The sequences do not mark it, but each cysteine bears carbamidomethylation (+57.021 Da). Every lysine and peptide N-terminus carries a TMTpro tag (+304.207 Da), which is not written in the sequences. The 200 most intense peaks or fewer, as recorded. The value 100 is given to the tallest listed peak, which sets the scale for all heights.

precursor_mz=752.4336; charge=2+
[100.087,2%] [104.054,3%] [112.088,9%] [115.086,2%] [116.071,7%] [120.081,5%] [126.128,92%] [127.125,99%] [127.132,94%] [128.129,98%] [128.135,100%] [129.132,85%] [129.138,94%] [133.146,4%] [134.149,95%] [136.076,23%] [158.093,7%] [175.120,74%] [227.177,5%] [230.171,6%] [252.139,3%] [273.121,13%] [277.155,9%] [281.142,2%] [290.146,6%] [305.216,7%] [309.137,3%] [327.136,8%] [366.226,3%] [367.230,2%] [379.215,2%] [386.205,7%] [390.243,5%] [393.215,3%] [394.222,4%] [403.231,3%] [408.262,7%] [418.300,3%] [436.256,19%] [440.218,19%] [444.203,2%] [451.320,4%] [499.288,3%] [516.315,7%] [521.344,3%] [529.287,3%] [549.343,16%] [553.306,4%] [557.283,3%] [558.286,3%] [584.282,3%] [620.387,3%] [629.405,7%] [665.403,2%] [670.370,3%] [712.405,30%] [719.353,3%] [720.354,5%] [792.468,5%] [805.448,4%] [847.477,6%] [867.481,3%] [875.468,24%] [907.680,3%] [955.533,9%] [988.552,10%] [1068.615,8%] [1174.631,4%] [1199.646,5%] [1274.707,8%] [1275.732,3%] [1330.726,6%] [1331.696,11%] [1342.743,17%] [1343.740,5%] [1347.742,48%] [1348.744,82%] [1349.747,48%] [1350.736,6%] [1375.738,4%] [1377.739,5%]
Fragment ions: {"128.135": "tag reporter", "127.125": "tag reporter", "128.129": "tag reporter", "134.149": "tag reporter", "127.132": "tag reporter", "129.138": "tag reporter", "126.128": "tag reporter", "129.132": "tag reporter", "175.120": "y1", "712.405": "b3", "875.468": "b4", "136.076": "imm. Y", "440.218": "internal-IYY", "436.256": "b1", "549.343": "b2", "273.121": "y2-NH3", "988.552": "b5", "955.533": "y7", "277.155": "internal-IY", "112.088": "imm. R-NH3", "1068.615": "y8", "327.136": "internal-YY", "158.093": "y1-NH3", "386.205": "y3-NH3", "629.405": "y5", "516.315": "y4", "305.216": "whole tag", "408.262": "a1", "847.477": "a4", "290.146": "y2", "390.243": "internal-YLL", "792.468": "y6", "227.177": "internal-LL", "133.146": "tag reporter", "553.306": "internal-IYYL", "521.344": "a2", "499.288": "y4-NH3", "104.054": "imm. M", "403.231": "y3"}
Top candidate: MIYYLLLDR - almost certain, 99%
Modified residues: only the fixed ones; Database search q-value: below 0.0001; Source protein: Serine/threonine-protein kinase BRSK1 (Brsk1, Q5RJI5); Protein positions: 349-357; Residues the ladder does not order: none

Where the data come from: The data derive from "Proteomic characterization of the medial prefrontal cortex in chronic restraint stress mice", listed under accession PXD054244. The sample material stems from Mus musculus. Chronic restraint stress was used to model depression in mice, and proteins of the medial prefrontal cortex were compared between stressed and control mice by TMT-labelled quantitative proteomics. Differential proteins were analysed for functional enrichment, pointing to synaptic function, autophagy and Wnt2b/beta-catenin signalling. Conditions of this sample: material: medial prefrontal cortex. The digesting enzyme was trypsin. Recorded on Orbitrap Fusion Lumos.